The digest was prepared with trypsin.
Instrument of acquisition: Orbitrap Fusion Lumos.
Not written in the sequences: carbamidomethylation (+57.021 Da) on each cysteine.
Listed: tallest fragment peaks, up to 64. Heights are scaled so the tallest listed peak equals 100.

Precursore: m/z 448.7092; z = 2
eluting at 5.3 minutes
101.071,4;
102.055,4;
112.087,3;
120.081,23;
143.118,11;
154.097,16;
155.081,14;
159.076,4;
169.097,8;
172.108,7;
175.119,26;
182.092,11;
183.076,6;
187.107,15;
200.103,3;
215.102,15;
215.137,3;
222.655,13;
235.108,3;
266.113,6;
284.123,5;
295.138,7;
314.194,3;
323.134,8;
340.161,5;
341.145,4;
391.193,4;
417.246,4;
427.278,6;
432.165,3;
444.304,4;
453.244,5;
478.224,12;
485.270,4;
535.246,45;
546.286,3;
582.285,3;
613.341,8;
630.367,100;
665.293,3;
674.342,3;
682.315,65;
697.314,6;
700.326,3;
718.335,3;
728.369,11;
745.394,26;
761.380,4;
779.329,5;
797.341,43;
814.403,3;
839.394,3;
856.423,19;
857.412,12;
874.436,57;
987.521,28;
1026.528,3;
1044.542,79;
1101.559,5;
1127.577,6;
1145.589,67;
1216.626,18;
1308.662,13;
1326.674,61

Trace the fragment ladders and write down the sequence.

The precursor m/z of 448.7092 at charge 2+ translates to a neutral mass of 895.404 Da.

y ions: C-terminus first, starting mass water plus a proton (19.018):
y1 175.119: +156.101 = R
y3 391.193: +216.074 = a gap that fits D + T, or E + S (order open)
y4 478.224: +87.031 = S
y5 535.246: +57.022 = G
y6 682.315: +147.069 = F
y7 797.341: +115.026 = D
The last y ion falls 99.07 short of MH+, which corresponds to V

That gives VDFGS[gap 216.074]R; these steps do not settle the rest.

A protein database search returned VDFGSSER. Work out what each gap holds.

216.074 = SE (calculated 216.075)
Calculated mass 895.404 Da; observed 895.404 Da.

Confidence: 99%
Peak labels: 102.055 (imm(E)), 112.087 (imm(R-NH3)), 120.081 (imm(F)), 175.119 (y1), 187.107 (a2), 215.102 (b2), 391.193 (y3), 478.224 (y4), 535.246 (y5), 665.293 (y6-NH3), 682.315 (y6), 779.329 (y7-H2O), 797.341 (y7)
Probable second peptide in the scan: KEQVPSGAELER, 3+, precursor 448.24. Ions: 417.246 (y3), 485.270 (b4), 546.286 (y4), 674.342 (y6), 761.380 (y7)